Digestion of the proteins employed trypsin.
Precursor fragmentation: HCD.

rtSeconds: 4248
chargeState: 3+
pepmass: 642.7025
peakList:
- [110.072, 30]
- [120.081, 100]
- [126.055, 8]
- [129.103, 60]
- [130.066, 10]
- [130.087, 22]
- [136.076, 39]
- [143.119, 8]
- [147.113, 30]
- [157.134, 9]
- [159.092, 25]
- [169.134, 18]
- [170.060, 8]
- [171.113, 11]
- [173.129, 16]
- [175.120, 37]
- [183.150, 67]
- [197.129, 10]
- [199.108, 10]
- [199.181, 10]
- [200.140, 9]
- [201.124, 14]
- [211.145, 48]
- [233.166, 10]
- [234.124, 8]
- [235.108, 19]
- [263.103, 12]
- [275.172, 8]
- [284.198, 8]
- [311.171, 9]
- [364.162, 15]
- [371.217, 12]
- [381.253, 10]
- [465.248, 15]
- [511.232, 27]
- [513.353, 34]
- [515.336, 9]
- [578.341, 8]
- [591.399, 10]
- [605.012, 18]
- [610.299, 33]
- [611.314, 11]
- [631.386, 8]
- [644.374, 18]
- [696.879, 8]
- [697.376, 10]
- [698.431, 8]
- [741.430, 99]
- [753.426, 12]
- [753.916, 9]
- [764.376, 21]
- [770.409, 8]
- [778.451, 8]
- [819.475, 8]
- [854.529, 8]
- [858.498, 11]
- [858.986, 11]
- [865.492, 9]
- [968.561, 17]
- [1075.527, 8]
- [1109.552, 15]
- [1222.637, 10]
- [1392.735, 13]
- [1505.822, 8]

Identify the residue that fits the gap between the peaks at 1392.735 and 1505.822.
Peak-to-peak difference 113.087; matches leucine or isoleucine (L/I), residue mass 113.084.

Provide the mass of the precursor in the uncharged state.
Computed: 1925.086 Da. Method: (m/z − 1.00728) × 3.

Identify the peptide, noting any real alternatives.
IPPIIGLIDESFKVEQK
Chance of being right: 99%

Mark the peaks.
y1 +K at 147.11; y2 +Q at 275.17; y5 +KVE at 631.39; y6 +F at 778.45; y7 +S at 865.49; y9 +DE at 1109.55; y10 +I at 1222.64; y12 +GL at 1392.74; y12++ at 696.88; y13 +I at 1505.82; y13++ at 753.43; y15++ +PI at 858.50; y16+++ +P at 605.01; b2 +IP at 211.15; y1-H2O at 129.10; y1-NH3 at 130.09; a2 at 183.15; internal IIG at 284.20; internal PIIG at 381.25; Imm-F at 120.08; y12++ M+1 at 697.38